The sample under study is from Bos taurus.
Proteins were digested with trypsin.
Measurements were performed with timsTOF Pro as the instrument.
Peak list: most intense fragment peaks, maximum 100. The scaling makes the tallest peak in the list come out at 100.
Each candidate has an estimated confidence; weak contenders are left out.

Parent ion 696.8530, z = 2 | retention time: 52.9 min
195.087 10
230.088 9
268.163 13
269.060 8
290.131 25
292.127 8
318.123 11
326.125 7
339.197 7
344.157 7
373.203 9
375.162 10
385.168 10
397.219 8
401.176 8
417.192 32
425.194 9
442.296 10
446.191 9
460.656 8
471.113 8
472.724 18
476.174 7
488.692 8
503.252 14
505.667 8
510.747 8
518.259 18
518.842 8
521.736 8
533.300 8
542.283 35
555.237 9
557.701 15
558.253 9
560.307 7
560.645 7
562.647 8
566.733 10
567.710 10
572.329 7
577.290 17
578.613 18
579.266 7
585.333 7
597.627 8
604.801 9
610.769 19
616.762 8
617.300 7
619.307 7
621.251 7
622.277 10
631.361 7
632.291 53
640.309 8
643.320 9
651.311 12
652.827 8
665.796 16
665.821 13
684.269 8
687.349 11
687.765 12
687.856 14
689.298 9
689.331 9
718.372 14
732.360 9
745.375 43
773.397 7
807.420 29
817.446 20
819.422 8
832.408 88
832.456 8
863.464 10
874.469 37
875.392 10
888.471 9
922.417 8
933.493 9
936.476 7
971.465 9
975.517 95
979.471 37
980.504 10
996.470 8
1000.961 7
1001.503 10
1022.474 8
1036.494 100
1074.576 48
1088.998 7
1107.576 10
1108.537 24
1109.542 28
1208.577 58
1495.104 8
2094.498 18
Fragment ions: 503.252 y4, 632.291 y5, 745.375 y6, 832.408 y7, 979.471 y8, 1036.494 y9, 1208.577 y11, 652.827 y12-NH3++, 268.163 b3-H2O, 339.197 b4-H2O, 292.127 int(GFS)
Leading candidate: ALTAGFSLEEAQR - near certain
Mass error: -9.4 ppm; Intensity explained: 27%; From protein: Tankyrase 1 binding protein 1 (TNKS1BP1, A0A3Q1N4H7); Measured neutral mass: 1391.691 Da; Order not shown by the fragments: A1-L2, T3-A4, E10-R13